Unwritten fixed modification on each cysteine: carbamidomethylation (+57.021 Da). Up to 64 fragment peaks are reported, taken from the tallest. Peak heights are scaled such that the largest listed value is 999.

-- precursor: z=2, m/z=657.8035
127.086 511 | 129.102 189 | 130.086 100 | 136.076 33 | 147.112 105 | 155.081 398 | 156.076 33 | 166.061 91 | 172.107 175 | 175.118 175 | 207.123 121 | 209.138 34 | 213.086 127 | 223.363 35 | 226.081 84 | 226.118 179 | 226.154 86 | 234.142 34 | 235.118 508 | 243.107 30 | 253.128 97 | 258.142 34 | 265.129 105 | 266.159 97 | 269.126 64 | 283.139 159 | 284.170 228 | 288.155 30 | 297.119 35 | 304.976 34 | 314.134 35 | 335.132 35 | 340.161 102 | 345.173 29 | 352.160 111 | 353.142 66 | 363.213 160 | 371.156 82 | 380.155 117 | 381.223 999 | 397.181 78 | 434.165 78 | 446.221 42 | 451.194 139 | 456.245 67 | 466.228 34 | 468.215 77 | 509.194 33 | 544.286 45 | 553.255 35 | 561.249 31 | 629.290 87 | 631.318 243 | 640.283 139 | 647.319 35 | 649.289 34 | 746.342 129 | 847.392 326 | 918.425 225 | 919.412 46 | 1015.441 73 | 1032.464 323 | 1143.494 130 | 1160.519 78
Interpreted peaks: a(2) = 127.086, y(1)-H2O = 129.102, y(1)-NH3 = 130.086, Y immonium = 136.076, y(1) = 147.112, b(2) = 155.081, int PH-CO = 207.123, int PQ = 226.118, int PH = 235.118, int QN = 243.107, b(3)-H2O = 265.129, y(2)-H2O = 266.159, b(3) = 283.139, y(2) = 284.170, int PQN = 340.161, y(3)-H2O = 363.213, b(4)-NH3 = 380.155, y(3) = 381.223, b(4) = 397.181, b(5)-NH3 = 451.194, b(5) = 468.215, y(4) = 544.286, y(11) 2+ = 629.290, y(5) = 631.318, precursor-NH3 2+ = 649.289, y(6) = 746.342, y(7) = 847.392, y(8) = 918.425, y(9)-NH3 = 1015.441, y(9) = 1032.464, y(10)-NH3 = 1143.494, y(10) = 1160.519
Sequence: GPQNATDSYPHK - near certain, 99%
Molecular formula: C56H83N17O20 | Error: -5.8 ppm | Matched intensity: 75% | Cleavages seen: 11 of 11

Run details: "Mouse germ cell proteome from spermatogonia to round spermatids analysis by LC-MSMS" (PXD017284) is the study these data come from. The sample originates from Mus musculus. The sample: material: male germ cells; fraction: fraction 1. For digestion, trypsin was used. The spectra come from Q Exactive HF, and fragmentation was by HCD.